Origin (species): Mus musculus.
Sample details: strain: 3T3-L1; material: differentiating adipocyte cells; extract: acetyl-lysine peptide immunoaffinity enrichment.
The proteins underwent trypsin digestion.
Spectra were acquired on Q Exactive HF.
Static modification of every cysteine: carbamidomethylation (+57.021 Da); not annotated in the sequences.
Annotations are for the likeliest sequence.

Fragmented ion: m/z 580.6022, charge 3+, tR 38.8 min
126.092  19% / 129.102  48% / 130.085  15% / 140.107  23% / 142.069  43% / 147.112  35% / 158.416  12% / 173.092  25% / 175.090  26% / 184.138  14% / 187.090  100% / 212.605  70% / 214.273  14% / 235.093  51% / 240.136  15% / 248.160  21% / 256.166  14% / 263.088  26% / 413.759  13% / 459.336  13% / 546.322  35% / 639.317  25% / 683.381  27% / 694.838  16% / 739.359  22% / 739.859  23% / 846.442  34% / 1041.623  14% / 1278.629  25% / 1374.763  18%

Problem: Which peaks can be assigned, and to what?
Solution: 147.112 [y1 +K] | 248.160 [y2 +T] | 546.322 [y5 +GQL] | 683.381 [y6 +H] | 846.442 [y7 +Y] | 639.317 [y10^2 +CSK[+56.0262]] | 739.359 [y12^2 +AE] | 263.088 [b2 +MM] | 129.102 [y1-H2O] | 130.085 [y1-NH3] | 694.838 [y11-H2O^2] | 235.093 [a2] | 739.859 [y12^2 iso1]

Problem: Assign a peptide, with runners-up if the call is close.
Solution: MMAECSK[+56.0262]YHGQLTK
How sure: high
Next best: none close